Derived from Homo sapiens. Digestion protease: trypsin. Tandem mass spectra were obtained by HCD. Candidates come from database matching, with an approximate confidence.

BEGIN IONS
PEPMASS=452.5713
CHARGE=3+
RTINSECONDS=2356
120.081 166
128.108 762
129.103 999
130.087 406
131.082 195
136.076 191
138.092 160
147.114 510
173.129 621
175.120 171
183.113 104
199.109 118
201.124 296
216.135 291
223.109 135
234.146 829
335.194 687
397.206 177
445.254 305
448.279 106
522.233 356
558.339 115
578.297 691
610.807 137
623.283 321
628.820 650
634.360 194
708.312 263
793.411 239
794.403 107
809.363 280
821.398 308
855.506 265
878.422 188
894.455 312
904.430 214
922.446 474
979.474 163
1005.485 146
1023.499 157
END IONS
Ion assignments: {"y1": 147.114, "y2": 234.146, "y3": 335.194, "y4": 448.279, "y5": 634.360, "y9(2+)": 578.297, "y10(2+)": 628.820, "b2": 201.124, "y1-H2O": 129.103, "y1-NH3": 130.087, "y2-H2O": 216.135, "b2-H2O": 183.113, "a2": 173.129, "int. SYRN[+0.9840]": 522.233, "immonium Y": 136.076}
ID: VTSYRN[+0.9840]WITSK - near certain
Modified residues: deamidation on N6; Elemental formula: C61H94N16O19; Calculated monoisotopic mass: 1354.6881 Da; Explained intensity: 54%; Order taken from the database: S3-N6